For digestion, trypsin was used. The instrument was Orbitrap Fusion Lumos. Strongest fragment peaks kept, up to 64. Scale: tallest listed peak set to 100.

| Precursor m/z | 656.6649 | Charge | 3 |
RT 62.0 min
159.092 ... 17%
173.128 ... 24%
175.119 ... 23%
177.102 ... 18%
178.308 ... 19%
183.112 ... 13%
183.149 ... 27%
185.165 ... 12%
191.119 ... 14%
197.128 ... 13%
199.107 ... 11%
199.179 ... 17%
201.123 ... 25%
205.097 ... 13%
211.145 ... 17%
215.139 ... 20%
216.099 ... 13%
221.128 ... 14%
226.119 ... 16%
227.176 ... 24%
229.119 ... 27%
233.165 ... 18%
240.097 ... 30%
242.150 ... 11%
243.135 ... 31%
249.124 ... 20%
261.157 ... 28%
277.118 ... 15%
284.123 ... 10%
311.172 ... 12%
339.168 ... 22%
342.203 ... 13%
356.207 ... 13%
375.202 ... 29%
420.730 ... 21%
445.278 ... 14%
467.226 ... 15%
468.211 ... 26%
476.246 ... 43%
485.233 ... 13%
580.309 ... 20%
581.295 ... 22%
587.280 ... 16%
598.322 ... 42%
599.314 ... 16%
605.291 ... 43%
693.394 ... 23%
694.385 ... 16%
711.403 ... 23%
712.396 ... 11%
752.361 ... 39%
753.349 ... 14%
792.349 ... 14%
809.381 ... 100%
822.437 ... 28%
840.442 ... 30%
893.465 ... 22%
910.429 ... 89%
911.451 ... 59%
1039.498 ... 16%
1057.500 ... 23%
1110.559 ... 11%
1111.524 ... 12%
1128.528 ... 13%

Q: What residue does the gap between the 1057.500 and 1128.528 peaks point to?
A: Gap of 71.028 observed, consistent with residue mass 71.037 for alanine (A).

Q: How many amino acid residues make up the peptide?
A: 17 residues.

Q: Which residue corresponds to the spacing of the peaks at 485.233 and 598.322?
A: They sit 113.089 apart, and that matches leucine or isoleucine (L/I) (residue mass 113.084).

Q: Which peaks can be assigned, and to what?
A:
- y2, 261.16
- y3, 375.20
- y4, 476.25
- y5, 605.29
- y6, 752.36
- y7, 809.38
- y8, 910.43
- y9, 1057.50
- y10, 1128.53
- b4, 485.23
- b5, 598.32
- b6, 711.40
- b7, 840.44
- y5-18, 587.28
- y7-17, 792.35
- y9-18, 1039.50
- y10-17, 1111.52
- y16-18^2+, 911.45
- b2-17, 240.10
- b3-17, 339.17
- b4-18, 467.23
- b4-17, 468.21
- b5-18, 580.31
- b5-17, 581.30
- b6-18, 693.39
- b6-17, 694.39
- b7-18, 822.44
- b8-18, 893.47
- int. GF-28, 177.10
- int. LL-28, 199.18
- int. VE-28, 201.12
- int. GF, 205.10
- int. EL-28, 215.14
- int. TN, 216.10
- int. FT-28, 221.13
- int. LL, 227.18
- int. VE, 229.12
- int. EL, 243.14
- int. FT, 249.12
- int. FE, 277.12
- int. VEL, 342.20

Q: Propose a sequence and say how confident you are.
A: QQVELLEAFTGFETNNK - 99%